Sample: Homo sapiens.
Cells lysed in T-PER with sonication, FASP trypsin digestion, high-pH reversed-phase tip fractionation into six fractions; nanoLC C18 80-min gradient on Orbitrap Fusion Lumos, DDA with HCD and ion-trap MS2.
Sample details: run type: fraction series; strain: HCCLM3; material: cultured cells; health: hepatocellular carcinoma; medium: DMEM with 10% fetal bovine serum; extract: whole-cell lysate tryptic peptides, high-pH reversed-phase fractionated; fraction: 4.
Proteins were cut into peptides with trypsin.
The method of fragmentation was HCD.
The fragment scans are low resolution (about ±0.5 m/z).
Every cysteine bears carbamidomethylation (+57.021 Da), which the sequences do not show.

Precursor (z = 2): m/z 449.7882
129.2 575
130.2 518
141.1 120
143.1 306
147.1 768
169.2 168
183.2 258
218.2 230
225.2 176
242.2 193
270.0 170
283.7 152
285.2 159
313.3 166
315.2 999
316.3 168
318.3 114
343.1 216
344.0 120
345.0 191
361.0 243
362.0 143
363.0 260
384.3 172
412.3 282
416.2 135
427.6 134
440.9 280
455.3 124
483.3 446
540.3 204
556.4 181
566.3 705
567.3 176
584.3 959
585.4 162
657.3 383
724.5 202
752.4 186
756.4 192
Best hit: KLAPKDVK
Probability: 80%
Other possibilities: anything else (20%)
Neutral mass: 897.562 Da
Labelled peaks:
y1-H2O: 129.2
y1: 147.1
b2-NH3: 225.2
b2: 242.2
a3: 285.2
b3: 313.3
y3-H2O: 343.1
y3: 361.0
precursor-H2O^2: 440.9
y6: 657.3
b7: 752.4